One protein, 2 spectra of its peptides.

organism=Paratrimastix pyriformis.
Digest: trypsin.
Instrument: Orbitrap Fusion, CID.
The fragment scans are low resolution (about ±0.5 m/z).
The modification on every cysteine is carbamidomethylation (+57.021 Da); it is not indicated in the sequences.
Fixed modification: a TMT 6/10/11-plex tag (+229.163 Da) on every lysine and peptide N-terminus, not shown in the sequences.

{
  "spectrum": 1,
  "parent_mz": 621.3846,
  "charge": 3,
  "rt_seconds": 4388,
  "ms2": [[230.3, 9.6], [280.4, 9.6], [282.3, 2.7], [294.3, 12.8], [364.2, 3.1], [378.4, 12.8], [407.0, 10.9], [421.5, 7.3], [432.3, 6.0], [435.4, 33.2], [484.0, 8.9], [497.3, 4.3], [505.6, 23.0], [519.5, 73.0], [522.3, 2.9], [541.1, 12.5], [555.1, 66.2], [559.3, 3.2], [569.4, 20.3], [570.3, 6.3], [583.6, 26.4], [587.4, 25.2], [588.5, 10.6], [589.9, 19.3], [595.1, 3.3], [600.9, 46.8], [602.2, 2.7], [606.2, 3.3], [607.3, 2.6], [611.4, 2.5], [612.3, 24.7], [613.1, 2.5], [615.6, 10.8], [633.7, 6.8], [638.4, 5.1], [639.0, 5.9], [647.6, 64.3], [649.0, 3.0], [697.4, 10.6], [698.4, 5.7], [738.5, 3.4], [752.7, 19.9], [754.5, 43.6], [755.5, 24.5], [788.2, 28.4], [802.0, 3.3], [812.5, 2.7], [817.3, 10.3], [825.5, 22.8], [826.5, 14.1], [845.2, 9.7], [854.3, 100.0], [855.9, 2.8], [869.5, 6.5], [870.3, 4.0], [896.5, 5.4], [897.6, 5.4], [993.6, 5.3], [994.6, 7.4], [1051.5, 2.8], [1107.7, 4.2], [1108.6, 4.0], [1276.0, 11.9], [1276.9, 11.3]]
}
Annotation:
ion	m/z
y5	569.4
y7 +GA	697.4
y8 +G	754.5
y9 +A	825.5
y10 +A	896.5
y11 +P	993.6
y11 2+	497.3
y13 +GG	1107.7
y14 2+ +A	589.9
b1 +K	587.4
b1 2+	294.3
b3 2+ +PA	378.4
b4 +G	812.5
b4 2+	407.0
b5 +G	869.5
b5 2+	435.4
b6 2+ +P	484.0
b7 2+ +A	519.5
b8 2+ +A	555.1
b9 2+ +G	583.6
b10 2+ +G	612.3
b11 2+ +A	647.6
b13 2+ +PI	752.7
b14 2+ +A	788.2
b3-NH3	738.5
p-H2O 3+	615.6
y5 isotope	570.3
b1 isotope	588.5
y7 isotope	698.4
y9 isotope	826.5
b5 isotope	870.3
Candidate peptides:
1) KPAGGPAAGGAPIALR [99%]

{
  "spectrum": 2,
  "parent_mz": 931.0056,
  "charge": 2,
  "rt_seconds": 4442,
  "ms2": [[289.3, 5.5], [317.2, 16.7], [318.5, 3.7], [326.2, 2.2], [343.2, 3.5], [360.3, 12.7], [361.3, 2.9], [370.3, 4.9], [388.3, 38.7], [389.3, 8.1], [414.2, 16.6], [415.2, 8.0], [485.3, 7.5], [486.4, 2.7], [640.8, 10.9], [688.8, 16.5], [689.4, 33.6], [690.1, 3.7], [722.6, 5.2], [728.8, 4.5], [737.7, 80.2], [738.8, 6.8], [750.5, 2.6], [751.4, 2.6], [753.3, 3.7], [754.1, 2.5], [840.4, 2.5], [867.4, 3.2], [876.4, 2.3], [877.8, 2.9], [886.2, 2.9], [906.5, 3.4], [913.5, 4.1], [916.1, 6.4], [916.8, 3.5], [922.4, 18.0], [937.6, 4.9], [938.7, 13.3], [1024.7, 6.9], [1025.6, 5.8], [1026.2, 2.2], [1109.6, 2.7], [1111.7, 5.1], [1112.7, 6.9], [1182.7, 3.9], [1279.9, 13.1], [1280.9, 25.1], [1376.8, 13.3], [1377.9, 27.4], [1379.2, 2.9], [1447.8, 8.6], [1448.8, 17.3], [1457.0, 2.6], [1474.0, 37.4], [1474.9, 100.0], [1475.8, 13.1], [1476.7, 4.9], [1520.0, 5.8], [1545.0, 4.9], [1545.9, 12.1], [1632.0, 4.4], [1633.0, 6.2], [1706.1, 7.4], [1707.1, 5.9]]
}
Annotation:
ion	m/z
y3 +PAR	343.2
y4 +A	414.2
y8	840.4
y9 +P	937.6
y10 +S	1024.7
y11 +S	1111.7
y12 +A	1182.7
y13 +P	1279.9
y13 2+	640.8
y14 +P	1376.8
y14 2+	688.8
y15 +P	1474.0
y15 2+	737.7
y16 +A	1545.0
b1 +S	317.2
b2 +A	388.3
b3 +P	485.3
b6 +PPA	750.5
b13	1447.8
y3-NH3	326.2
b2-H2O	370.3
b8-H2O	906.5
a1	289.3
a2	360.3
a6	722.6
p-H2O 2+	922.4
b2 isotope	389.3
b3 isotope	486.4
Candidate peptides:
1) SAPPPASSPSPLEAPAR [99%]

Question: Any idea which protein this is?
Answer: UBR-type domain-containing protein (PAPYR_8638, A0ABQ8UDN7).